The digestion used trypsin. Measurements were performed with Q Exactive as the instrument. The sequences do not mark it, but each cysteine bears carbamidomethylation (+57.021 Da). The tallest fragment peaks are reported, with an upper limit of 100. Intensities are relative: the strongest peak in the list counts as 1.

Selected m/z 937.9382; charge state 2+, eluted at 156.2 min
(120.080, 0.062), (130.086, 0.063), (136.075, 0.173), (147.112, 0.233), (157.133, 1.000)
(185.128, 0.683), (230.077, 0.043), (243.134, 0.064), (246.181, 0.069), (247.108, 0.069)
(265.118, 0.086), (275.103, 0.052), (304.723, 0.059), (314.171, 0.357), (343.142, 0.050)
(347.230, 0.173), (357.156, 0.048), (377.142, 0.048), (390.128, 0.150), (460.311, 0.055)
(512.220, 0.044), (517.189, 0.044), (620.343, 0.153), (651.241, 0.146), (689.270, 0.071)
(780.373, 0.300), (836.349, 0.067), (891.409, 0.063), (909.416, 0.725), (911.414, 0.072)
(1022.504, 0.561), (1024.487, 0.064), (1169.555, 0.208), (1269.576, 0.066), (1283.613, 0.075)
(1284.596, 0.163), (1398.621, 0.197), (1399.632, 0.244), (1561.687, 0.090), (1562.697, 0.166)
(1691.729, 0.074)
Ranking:
1) AIEYDNFIECCLTVK (0.99)
Mods: only the fixed ones
Elemental formula: C82H127N19O27S2
Monoisotopic mass: 1873.8590 Da
Bond coverage: 11 of 14
Stretches of unproven order: A1-I2, Y4-D5, N6-F7
Marked peaks:
147.112 → y(1)
246.181 → y(2)
347.230 → y(3)
460.311 → y(4)
620.343 → y(5)
780.373 → y(6)
909.416 → y(7)
1022.504 → y(8)
1283.613 → y(10)
1561.687 → y(12)
185.128 → b(2)
314.171 → b(3)
130.086 → y(1)-NH3
891.409 → y(7)-H2O
689.270 → b(6)-NH3
836.349 → b(7)-NH3
157.133 → a(2)
230.077 → int DN
243.134 → int IE
120.080 → imm F
136.075 → imm Y
1562.697 → y(12) M+1